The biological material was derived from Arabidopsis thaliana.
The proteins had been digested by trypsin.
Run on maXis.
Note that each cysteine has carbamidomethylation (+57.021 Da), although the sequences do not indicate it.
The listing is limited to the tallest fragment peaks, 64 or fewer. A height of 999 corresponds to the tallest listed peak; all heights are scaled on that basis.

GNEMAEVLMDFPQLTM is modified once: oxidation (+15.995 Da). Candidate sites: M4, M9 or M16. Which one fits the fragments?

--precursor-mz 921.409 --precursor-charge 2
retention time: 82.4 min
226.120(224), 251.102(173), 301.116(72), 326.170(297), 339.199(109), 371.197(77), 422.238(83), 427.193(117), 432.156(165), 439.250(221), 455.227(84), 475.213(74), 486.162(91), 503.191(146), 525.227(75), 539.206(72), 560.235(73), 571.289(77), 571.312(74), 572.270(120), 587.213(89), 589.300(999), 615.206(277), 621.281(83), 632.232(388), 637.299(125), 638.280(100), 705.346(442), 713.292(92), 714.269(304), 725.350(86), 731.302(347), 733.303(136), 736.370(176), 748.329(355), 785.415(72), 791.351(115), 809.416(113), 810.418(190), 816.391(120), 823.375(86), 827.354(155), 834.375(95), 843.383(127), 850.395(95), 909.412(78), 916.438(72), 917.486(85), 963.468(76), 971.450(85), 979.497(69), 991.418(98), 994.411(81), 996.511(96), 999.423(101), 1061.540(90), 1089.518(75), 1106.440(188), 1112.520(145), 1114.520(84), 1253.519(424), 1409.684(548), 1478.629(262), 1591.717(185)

With the modification at M9, the peptide reads GNEMAEVLM[Oxidation]DFPQLTM. With the modification on M9 there is a fit to b4+ at 432.156, b6+ at 632.232 and b7+ at 731.302; with it on M4 there is not. What is seen for y5+ at 589.300, b11+ at 1253.519 and b13+ at 1478.629 fits M9 and does not fit M16.

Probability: 99%
Peak labels:
226.120  PQ internal
251.102  y2+
301.116  b3+
432.156  b4+
486.162  b5-NH3+
503.191  b5+
571.289  y5-H2O+
572.270  y5-NH3+
589.300  y5+
615.206  b6-NH3+
632.232  b6+
713.292  b7-H2O+
714.269  b7-NH3+
731.302  b7+
736.370  y6+
827.354  b8-NH3+
834.375  y7-NH3+
991.418  b9+
1106.440  b10+
1253.519  b11+
1478.629  b13+
1591.717  b14+